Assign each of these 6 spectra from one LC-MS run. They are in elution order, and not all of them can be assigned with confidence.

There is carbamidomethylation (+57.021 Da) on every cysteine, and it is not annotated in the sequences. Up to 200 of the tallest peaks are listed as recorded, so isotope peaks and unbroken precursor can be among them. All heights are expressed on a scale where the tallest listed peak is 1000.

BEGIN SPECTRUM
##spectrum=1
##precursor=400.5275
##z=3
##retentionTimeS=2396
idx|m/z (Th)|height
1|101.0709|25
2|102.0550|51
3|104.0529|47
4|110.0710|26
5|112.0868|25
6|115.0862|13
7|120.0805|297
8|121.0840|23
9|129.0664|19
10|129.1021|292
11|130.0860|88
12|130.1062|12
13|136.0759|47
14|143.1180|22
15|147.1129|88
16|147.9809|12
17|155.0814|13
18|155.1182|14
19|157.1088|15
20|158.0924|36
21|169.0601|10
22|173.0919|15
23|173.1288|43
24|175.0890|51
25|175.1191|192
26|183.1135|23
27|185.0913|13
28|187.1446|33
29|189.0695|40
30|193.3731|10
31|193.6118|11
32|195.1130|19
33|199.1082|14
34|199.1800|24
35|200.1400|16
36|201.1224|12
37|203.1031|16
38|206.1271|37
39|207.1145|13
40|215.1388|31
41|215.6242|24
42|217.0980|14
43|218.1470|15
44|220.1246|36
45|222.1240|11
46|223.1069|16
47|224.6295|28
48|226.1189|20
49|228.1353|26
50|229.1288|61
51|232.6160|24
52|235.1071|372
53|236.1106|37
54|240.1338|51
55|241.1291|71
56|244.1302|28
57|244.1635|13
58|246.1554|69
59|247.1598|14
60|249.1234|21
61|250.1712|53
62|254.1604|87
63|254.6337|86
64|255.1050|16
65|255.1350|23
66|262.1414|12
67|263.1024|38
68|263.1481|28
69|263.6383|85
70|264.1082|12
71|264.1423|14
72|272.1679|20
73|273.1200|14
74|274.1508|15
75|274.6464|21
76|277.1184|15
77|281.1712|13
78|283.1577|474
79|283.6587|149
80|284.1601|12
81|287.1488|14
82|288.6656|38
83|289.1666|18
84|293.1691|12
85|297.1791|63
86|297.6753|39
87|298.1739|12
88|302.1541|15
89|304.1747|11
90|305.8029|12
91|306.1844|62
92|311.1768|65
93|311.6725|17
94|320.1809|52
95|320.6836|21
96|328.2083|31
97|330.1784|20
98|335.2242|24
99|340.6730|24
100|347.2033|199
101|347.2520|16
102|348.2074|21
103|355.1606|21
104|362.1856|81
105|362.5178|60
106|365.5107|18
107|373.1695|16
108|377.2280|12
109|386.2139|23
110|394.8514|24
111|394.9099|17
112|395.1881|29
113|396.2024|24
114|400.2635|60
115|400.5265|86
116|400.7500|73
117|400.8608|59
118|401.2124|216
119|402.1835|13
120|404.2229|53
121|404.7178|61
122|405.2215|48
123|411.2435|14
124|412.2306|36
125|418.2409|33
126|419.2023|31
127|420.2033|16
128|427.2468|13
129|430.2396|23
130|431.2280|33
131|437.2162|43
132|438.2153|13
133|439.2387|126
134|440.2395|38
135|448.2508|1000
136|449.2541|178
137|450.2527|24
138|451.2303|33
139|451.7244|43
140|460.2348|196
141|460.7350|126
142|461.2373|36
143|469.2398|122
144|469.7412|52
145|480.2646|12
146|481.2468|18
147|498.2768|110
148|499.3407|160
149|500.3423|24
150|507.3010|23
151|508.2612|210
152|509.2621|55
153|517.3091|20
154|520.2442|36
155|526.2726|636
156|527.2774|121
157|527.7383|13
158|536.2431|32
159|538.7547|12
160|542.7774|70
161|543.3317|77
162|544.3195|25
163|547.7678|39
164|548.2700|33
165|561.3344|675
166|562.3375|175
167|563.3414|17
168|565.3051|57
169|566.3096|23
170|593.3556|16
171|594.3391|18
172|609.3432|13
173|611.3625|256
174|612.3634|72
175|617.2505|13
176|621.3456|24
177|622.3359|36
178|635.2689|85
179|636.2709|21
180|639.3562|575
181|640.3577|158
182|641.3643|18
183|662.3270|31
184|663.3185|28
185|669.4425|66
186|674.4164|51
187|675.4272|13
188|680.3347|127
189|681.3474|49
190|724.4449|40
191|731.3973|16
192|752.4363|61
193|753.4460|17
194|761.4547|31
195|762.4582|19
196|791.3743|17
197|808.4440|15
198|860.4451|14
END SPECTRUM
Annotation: {"147.1129": "y1", "262.1414": "y2", "418.2409": "y3", "565.3051": "y4", "283.1577": "y4++", "680.3347": "y5", "340.6730": "y5++", "808.4440": "y6", "404.7178": "y6++", "469.2398": "y7++", "542.7774": "y8++", "362.1856": "y8+++", "263.1024": "b2", "520.2442": "b4", "635.2689": "b5", "129.1021": "y1-H2O", "130.0860": "y1-NH3", "244.1302": "y2-H2O", "274.1508": "y4-H2O++", "274.6464": "y4-NH3++", "662.3270": "y5-H2O", "663.3185": "y5-NH3", "396.2024": "y6-NH3++", "460.2348": "y7-H2O++", "617.2505": "b5-H2O", "235.1071": "a2", "394.8514": "parent-NH3+++", "400.5265": "parent+++", "355.1606": "int. EKD-H2O", "373.1695": "int. EKD", "419.2023": "int. DFR", "102.0550": "Imm-E", "112.0868": "Imm-R-NH3", "120.0805": "Imm-F", "121.0840": "Imm-F 13C", "130.1062": "y1-H2O 13C", "236.1106": "a2 13C", "264.1082": "b2 13C", "283.6587": "y4++ 13C", "284.1601": "y4++ 13C2", "362.5178": "y8+++ 13C", "395.1881": "parent-NH3+++ 13C", "400.8608": "parent+++ 13C", "405.2215": "y6++ 13C", "420.2033": "int. DFR 13C", "460.7350": "y7-H2O++ 13C", "461.2373": "y7-H2O++ 13C2", "469.7412": "y7++ 13C", "566.3096": "y4 13C", "636.2709": "b5 13C"}
Suggested sequence: DFEKDFRDK (prob. 99%)
Monoisotopic mass: 1198.5619 Da; Error: -1.0 ppm
Probable second peptide in the scan: RPGQSLITTAR (3+, m/z 400.57): y1 175.1191, y2 246.1554, b2 254.1604, y3 347.2033, b4 439.2387, y4 448.2508, b5 526.2726, y5 561.3344, b6 639.3562, y6 674.4164, b7 752.4363, y7 761.4547

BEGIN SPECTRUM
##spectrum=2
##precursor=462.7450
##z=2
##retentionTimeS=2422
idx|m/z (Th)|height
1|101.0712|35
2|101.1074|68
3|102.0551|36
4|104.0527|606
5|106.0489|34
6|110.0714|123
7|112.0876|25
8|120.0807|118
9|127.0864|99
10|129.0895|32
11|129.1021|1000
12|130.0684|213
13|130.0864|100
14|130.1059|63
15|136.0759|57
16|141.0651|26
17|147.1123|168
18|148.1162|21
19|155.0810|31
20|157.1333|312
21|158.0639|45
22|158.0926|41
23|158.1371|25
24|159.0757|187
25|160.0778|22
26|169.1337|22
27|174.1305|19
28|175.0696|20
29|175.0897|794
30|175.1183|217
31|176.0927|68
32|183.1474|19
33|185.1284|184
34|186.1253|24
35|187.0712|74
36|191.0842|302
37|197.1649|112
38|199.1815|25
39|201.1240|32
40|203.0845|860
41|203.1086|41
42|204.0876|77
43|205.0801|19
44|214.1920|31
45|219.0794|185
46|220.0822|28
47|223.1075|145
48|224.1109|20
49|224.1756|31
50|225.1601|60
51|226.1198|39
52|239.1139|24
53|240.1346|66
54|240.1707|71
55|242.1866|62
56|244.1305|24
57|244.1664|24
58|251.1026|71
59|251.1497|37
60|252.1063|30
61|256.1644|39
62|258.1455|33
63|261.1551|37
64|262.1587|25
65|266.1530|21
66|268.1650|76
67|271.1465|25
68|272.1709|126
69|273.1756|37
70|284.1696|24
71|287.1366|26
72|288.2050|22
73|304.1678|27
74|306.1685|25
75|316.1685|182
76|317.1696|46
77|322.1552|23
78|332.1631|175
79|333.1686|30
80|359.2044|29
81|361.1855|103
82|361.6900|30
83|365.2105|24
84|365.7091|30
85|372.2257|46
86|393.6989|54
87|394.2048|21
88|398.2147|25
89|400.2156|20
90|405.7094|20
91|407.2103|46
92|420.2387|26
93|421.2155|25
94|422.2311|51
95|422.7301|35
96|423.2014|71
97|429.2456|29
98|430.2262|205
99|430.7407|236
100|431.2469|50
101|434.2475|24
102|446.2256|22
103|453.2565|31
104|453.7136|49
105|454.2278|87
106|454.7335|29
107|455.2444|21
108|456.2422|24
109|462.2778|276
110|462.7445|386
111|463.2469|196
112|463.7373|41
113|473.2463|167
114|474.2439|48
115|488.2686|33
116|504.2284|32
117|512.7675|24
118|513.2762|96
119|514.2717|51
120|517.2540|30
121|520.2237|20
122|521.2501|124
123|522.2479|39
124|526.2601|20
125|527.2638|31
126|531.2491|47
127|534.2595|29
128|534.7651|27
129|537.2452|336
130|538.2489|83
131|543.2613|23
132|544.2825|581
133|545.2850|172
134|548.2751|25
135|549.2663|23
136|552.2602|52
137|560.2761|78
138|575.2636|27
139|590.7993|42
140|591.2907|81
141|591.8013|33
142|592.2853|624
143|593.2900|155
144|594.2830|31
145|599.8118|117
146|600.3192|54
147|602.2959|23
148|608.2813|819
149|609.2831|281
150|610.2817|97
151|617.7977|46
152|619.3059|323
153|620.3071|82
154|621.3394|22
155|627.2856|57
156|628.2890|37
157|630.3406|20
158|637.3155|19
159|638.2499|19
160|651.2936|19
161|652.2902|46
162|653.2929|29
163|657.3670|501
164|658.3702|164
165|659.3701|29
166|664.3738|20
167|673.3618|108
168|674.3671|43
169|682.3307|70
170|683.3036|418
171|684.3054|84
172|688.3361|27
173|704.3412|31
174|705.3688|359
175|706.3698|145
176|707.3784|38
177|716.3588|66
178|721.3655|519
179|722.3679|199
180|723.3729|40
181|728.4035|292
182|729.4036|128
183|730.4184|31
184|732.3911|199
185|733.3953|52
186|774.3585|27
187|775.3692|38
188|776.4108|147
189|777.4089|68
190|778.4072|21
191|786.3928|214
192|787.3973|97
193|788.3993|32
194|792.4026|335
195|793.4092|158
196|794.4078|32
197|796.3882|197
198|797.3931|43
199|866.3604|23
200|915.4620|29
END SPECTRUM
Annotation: {"175.1183": "y1", "552.2602": "y4", "683.3036": "y5", "796.3882": "y6", "242.1866": "b2", "158.0926": "y1-NH3", "488.2686": "y4-CH4SO", "619.3059": "y5-CH4SO", "732.3911": "y6-CH4SO", "224.1756": "b2-H2O", "225.1601": "b2-NH3", "101.1074": "a1", "214.1920": "a2", "454.2278": "parent-NH3++", "462.7445": "parent++", "104.0527": "Imm-M", "112.0876": "Imm-R-NH3", "454.7335": "parent-NH3++ 13C", "463.2469": "parent++ 13C", "620.3071": "y5-CH4SO 13C", "684.3054": "y5 13C", "733.3953": "y6-CH4SO 13C", "797.3931": "y6 13C"}
Suggested sequence: KIMMM(+15.99)VR (prob. 55%) / KIMM(+15.99)MVR (prob. 30%)
These differ only in where the modification sits.
Probable second peptide in the scan: MAIANTM(+15.99)R (2+, m/z 462.23): b2 203.0845, b3 316.1685, y2 322.1552, y3 423.2014, y4 537.2452, b6 602.2959, y5 608.2813, y6 721.3655, y7 792.4026

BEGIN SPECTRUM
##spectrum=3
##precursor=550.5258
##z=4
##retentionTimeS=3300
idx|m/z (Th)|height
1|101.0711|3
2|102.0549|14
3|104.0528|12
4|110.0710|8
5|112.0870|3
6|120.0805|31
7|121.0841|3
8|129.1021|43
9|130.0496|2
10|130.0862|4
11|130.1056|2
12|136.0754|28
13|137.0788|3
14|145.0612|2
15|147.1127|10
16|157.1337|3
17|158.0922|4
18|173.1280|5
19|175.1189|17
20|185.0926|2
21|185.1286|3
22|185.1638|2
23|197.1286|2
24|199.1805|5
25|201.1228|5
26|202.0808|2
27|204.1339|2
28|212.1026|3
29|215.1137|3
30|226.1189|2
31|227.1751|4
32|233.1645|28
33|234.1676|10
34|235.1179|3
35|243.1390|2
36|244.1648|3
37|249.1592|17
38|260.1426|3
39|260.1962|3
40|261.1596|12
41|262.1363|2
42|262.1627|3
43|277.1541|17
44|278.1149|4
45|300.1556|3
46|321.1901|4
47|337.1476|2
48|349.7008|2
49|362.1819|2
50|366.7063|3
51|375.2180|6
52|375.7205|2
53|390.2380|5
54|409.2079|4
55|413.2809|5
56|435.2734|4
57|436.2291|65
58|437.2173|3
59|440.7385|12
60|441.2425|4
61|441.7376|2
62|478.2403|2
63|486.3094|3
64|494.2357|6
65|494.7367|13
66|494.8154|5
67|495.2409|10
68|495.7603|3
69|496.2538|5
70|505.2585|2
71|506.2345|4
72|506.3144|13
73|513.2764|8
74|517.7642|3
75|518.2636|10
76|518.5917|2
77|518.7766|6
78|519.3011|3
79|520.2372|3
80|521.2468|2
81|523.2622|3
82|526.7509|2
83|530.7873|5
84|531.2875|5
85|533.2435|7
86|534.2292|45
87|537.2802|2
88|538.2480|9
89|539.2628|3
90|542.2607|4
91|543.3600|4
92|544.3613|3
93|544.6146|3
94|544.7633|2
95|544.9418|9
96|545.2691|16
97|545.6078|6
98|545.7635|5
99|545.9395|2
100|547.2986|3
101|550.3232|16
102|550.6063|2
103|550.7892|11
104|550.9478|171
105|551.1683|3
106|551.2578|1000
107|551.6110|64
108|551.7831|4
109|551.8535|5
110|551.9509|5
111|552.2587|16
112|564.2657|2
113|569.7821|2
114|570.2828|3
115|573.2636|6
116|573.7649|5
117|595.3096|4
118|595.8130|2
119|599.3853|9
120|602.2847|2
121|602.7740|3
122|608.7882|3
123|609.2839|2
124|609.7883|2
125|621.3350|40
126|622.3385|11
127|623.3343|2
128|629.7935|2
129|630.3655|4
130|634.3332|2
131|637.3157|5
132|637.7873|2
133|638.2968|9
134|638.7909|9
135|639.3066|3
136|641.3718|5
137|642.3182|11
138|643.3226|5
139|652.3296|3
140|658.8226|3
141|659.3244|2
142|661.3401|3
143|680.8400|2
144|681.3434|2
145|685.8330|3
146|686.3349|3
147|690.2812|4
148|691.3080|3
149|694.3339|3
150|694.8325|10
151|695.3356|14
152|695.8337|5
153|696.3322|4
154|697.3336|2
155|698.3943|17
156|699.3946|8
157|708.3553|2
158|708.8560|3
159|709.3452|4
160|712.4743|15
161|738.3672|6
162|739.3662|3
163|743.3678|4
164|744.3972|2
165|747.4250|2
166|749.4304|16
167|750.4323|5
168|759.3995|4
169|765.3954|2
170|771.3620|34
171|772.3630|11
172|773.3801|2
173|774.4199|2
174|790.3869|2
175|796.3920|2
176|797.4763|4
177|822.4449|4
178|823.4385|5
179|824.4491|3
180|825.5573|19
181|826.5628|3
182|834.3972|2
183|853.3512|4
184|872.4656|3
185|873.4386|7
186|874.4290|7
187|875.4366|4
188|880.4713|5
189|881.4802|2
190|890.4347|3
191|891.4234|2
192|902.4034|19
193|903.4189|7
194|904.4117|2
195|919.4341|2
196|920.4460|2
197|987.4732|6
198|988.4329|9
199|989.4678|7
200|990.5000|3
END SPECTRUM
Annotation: {"147.1127": "y1", "262.1363": "y2", "409.2079": "y3", "538.2480": "y4", "637.3157": "y5", "738.3672": "y6", "261.1596": "b2", "747.4250": "b6", "530.7873": "b9++", "595.3096": "b10++", "652.3296": "b11++", "680.8400": "b12++", "129.1021": "y1-H2O", "130.0862": "y1-NH3", "520.2372": "y4-H2O", "773.3801": "b14-NH3++", "233.1645": "a2", "101.0711": "Imm-Q", "102.0549": "Imm-E", "110.0710": "Imm-H", "120.0805": "Imm-F", "121.0841": "Imm-F 13C", "130.1056": "y1-H2O 13C", "234.1676": "a2 13C", "262.1627": "b2 13C", "531.2875": "b9++ 13C", "595.8130": "b10++ 13C", "681.3434": "b12++ 13C", "739.3662": "y6 13C"}
Suggested sequence: LFVHHIQNAENGTTVEFDK (prob. 90%)
Monoisotopic mass: 2198.0756 Da; Error: -0.7 ppm
Probable second peptide in the scan: RINEEEMKDAFLR (3+, m/z 550.95): y1 175.1189, y3 435.2734, b4 513.2764, y5 621.3350, b5 642.3182, y6 749.4304, b6 771.3620, y7 880.4713, b7 902.4034

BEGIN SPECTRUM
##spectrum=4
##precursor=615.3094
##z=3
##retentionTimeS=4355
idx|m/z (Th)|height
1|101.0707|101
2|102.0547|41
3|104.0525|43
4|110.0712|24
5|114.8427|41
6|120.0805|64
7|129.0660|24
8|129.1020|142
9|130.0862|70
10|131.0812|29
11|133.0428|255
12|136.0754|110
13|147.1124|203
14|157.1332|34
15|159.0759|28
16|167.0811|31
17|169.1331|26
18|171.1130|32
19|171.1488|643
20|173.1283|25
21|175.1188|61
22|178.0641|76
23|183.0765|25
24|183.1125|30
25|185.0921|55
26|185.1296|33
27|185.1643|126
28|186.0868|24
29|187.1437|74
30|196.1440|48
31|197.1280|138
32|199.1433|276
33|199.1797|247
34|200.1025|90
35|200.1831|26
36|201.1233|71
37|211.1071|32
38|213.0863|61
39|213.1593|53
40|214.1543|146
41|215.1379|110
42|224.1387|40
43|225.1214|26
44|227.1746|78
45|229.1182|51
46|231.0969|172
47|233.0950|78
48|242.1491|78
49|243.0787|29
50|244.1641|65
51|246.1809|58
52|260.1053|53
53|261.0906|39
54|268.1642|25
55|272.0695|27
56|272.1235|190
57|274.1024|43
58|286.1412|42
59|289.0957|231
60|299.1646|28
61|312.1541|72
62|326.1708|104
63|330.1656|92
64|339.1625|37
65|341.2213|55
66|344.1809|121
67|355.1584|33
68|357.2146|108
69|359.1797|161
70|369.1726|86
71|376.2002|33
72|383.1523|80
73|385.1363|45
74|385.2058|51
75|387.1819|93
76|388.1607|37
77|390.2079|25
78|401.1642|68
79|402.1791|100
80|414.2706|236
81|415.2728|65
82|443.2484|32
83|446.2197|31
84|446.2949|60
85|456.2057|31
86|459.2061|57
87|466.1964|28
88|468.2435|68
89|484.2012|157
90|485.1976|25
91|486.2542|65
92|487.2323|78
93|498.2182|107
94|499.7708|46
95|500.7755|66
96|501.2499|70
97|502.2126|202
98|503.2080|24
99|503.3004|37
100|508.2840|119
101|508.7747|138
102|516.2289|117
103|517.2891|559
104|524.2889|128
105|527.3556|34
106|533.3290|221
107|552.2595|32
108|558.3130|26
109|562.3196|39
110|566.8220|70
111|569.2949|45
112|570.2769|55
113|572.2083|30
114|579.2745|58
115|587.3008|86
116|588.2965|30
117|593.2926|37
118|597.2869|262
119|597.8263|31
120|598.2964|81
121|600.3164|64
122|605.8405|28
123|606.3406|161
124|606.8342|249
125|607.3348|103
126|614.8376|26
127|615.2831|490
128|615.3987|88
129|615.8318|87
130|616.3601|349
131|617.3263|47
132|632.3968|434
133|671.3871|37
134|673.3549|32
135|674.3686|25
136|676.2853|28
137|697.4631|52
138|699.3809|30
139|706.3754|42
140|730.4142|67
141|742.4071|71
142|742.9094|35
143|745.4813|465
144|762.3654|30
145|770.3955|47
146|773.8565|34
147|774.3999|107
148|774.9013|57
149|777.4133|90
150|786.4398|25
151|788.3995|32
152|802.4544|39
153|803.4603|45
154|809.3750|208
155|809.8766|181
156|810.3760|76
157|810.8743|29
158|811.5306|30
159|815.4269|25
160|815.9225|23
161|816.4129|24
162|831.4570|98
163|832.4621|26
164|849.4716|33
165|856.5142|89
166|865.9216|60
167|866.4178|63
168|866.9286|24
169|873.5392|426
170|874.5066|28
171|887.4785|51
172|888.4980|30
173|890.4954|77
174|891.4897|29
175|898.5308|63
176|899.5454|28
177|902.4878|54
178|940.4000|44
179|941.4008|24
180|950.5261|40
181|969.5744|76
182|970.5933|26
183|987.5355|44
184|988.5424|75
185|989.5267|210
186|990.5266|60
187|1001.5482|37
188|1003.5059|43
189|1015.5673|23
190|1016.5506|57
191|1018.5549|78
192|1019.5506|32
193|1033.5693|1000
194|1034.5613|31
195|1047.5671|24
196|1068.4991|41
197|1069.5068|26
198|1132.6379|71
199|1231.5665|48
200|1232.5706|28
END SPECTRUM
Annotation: {"147.1124": "y1", "446.2197": "y4", "940.4000": "y8", "1068.4991": "y9", "1231.5665": "y10", "773.8565": "y13++", "809.3750": "y14++", "865.9216": "y15++", "227.1746": "b2", "1033.5693": "b9", "517.2891": "b9++", "129.1020": "y1-H2O", "130.0862": "y1-NH3", "887.4785": "b8-NH3", "508.2840": "b9-H2O++", "508.7747": "b9-NH3++", "199.1797": "a2", "274.1024": "int. ASD", "102.0547": "Imm-E", "104.0525": "Imm-M", "136.0754": "Imm-Y", "200.1831": "a2 13C", "809.8766": "y14++ 13C", "810.3760": "y14++ 13C2", "810.8743": "y14++ 13C3", "866.4178": "y15++ 13C", "941.4008": "y8 13C", "1069.5068": "y9 13C", "1232.5706": "y10 13C"}
Suggested sequence: IIASDIYKEYMASPDK (prob. 90%)
Monoisotopic mass: 1842.9074 Da; Error: -0.5 ppm

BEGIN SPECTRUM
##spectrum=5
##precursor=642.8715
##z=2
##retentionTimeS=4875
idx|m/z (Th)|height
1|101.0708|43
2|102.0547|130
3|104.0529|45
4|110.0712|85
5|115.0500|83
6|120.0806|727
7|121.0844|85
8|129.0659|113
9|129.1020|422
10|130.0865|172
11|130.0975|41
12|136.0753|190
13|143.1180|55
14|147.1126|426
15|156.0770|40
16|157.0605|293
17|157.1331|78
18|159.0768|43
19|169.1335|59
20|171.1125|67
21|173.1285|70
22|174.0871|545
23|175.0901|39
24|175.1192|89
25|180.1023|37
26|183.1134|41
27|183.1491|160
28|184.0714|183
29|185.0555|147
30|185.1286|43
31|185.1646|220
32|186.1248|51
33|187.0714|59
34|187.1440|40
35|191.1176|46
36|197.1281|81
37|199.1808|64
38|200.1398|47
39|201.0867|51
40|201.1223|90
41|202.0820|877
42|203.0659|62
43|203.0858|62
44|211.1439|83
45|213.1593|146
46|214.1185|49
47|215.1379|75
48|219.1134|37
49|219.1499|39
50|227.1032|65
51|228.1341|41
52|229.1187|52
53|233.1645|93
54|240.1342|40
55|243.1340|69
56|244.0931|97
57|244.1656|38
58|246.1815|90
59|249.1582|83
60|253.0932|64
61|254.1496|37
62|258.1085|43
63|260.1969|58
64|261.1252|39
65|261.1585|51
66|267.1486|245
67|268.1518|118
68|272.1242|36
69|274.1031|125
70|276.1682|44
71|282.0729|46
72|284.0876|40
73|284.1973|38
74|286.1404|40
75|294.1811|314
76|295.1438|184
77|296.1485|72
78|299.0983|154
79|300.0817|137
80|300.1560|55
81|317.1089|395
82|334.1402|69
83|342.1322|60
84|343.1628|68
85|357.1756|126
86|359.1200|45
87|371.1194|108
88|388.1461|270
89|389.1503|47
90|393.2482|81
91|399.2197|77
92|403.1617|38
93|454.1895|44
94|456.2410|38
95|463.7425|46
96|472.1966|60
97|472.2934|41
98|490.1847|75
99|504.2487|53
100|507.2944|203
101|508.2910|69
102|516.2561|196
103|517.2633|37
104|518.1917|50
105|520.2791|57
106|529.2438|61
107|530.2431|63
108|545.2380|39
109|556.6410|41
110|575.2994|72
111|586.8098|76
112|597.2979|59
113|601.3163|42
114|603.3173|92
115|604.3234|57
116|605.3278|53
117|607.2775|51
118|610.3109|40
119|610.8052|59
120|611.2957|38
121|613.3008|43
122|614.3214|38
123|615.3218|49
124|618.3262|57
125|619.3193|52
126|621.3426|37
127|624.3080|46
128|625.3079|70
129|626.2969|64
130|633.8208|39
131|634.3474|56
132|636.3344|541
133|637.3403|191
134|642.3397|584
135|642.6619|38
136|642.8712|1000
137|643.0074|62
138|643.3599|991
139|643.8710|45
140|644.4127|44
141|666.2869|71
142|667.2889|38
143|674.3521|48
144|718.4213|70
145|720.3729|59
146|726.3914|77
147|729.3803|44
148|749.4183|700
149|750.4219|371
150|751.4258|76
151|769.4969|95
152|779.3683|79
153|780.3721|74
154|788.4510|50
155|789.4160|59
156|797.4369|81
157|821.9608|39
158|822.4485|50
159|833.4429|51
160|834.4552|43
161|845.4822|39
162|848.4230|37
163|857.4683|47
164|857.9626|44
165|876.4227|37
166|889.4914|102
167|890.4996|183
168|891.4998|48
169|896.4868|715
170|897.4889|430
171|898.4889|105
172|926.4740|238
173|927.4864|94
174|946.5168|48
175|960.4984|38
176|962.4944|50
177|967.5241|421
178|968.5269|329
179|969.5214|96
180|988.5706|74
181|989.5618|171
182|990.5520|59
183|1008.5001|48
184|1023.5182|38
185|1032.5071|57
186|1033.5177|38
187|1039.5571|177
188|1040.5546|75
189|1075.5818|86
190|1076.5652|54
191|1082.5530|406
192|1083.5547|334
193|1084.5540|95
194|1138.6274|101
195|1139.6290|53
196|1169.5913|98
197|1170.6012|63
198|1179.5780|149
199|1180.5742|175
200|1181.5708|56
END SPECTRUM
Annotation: {"147.1126": "y1", "246.1815": "y2", "769.4969": "y7", "516.2561": "b4", "613.3008": "b5", "726.3914": "b6", "797.4369": "b7", "399.2197": "b7++", "926.4740": "b8", "463.7425": "b8++", "1039.5571": "b9", "520.2791": "b9++", "1138.6274": "b10", "129.1020": "y1-H2O", "130.0865": "y1-NH3", "634.3474": "parent-NH3++", "642.8712": "parent++", "102.0547": "Imm-E", "104.0529": "Imm-M", "517.2633": "b4 13C", "1040.5546": "b9 13C", "1139.6290": "b10 13C"}
Suggested sequence: RLMDPLAELVK (prob. 90%)
Monoisotopic mass: 1283.7271 Da; Error: +1.0 ppm
Probable second peptide in the scan: NSDAFIENVFK (2+, m/z 642.32): b2 202.0820, y2 294.1811, b3 317.1089, b4 388.1461, y3 393.2482, y4 507.2944, y5 636.3344, y6 749.4183, y7 896.4868, y8 967.5241, y9 1082.5530

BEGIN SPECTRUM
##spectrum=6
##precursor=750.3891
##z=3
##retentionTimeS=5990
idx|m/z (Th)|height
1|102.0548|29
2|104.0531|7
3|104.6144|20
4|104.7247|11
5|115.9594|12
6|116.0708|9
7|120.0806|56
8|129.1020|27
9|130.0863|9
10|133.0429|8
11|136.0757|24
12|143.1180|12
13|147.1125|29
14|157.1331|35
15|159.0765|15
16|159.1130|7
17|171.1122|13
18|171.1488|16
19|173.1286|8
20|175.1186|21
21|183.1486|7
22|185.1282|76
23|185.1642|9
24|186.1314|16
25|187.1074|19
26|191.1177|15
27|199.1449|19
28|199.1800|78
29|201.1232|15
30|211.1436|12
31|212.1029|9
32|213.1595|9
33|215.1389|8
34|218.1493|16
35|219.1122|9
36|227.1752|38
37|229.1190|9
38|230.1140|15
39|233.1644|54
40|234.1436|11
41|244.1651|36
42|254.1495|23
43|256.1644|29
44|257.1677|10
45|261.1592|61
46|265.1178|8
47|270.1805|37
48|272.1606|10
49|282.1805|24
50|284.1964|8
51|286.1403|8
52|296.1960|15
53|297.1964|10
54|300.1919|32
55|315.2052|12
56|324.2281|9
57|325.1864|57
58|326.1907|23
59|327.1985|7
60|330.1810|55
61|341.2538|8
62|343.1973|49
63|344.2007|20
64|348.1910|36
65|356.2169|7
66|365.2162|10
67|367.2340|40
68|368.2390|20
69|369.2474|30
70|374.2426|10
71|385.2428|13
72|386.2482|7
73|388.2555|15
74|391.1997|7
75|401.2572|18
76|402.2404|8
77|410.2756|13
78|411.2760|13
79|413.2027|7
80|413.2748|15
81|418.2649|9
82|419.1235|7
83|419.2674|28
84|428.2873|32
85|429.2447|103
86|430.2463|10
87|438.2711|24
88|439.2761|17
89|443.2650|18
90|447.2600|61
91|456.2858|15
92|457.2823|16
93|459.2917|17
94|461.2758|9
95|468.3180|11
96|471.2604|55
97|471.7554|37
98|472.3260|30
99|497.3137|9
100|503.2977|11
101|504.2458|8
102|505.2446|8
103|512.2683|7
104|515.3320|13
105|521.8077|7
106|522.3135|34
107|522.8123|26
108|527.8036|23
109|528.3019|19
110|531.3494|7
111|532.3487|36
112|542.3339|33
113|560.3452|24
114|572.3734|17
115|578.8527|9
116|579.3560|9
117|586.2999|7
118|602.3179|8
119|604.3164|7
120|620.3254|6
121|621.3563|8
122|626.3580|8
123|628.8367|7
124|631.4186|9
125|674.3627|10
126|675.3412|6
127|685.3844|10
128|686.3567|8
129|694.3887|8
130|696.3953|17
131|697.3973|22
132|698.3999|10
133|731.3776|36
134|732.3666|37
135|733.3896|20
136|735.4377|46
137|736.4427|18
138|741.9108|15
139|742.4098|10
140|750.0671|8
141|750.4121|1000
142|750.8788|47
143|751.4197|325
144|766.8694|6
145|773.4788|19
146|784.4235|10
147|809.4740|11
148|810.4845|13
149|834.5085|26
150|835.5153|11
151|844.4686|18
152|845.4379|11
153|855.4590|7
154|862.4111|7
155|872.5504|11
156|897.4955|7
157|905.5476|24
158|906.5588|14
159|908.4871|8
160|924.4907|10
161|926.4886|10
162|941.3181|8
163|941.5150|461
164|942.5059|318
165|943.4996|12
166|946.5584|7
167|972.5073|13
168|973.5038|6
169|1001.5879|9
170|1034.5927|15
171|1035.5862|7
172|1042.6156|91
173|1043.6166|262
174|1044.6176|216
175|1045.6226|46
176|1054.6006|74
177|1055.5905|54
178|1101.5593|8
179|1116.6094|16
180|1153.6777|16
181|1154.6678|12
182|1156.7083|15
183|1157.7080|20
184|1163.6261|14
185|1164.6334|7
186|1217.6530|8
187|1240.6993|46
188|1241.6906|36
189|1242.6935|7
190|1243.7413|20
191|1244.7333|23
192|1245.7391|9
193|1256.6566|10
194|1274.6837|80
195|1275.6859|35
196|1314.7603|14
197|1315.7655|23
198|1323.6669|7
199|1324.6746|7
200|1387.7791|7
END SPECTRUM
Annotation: {"147.1125": "y1", "218.1493": "y2", "388.2555": "y4", "459.2917": "y5", "572.3734": "y6", "735.4377": "y7", "834.5085": "y8", "905.5476": "y9", "1034.5927": "y10", "1163.6261": "y11", "1323.6669": "y12", "199.1449": "b2", "270.1805": "b3", "369.2474": "b4", "468.3180": "b5", "855.4590": "b10", "926.4886": "b11", "129.1020": "y1-H2O", "130.0863": "y1-NH3", "201.1232": "y2-NH3", "908.4871": "b11-H2O", "171.1488": "a2", "341.2538": "a4", "102.0548": "Imm-E", "133.0429": "Imm-C(cam)", "136.0757": "Imm-Y", "736.4427": "y7 13C", "835.5153": "y8 13C", "906.5588": "y9 13C", "1164.6334": "y11 13C", "1324.6746": "y12 13C"}
Suggested sequence: VVAVVGGGDTACEEAVYLAGLAK (prob. 90%)
Monoisotopic mass: 2248.1409 Da; Error: +2.0 ppm
Probable second peptide in the scan: LAASLPDTVVLAISK (2+, m/z 749.45): b2 185.1282, y2 234.1436, b3 256.1644, b4 343.1973, y4 418.2649, y5 531.3494, y10 1042.6156

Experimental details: enzyme=trypsin. Instrument: Orbitrap Exploris 480, HCD.